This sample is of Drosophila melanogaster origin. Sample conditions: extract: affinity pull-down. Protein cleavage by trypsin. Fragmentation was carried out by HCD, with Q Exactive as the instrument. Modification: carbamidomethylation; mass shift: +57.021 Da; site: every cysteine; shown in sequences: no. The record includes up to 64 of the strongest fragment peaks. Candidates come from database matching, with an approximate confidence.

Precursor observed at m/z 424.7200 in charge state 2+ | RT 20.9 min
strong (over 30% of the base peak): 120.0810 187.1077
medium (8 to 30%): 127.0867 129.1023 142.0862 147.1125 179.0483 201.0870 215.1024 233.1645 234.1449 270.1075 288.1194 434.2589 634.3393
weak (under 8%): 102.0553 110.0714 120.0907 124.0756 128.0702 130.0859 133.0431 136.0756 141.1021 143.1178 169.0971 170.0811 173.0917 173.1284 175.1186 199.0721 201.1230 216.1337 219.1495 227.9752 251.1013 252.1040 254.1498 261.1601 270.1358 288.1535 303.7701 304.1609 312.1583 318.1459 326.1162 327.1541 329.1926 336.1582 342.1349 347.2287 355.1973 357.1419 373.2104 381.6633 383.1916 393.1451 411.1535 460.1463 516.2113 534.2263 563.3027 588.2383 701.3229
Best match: DVAESISK [99%]
Chemical formula: C35H61N9O15
Precursor error: -3.8 ppm
Share of listed intensity explained: 51%
Bonds covered: 6 of 7
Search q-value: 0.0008
Species: Drosophila melanogaster
Precursor neutral mass: 847.425 Da
Order taken from the database: D1-V2
Ions assigned:
m/z 102.0553: immonium E
m/z 129.1023: y1-18
m/z 130.0859: y1-17
m/z 147.1125: y1
m/z 187.1077: a2
m/z 215.1024: b2
m/z 216.1337: y2-18
m/z 234.1449: y2
m/z 270.1075: AES-18 internal
m/z 288.1194: AES internal
m/z 288.1535: SIS internal
m/z 347.2287: y3
m/z 434.2589: y4
m/z 563.3027: y5
m/z 634.3393: y6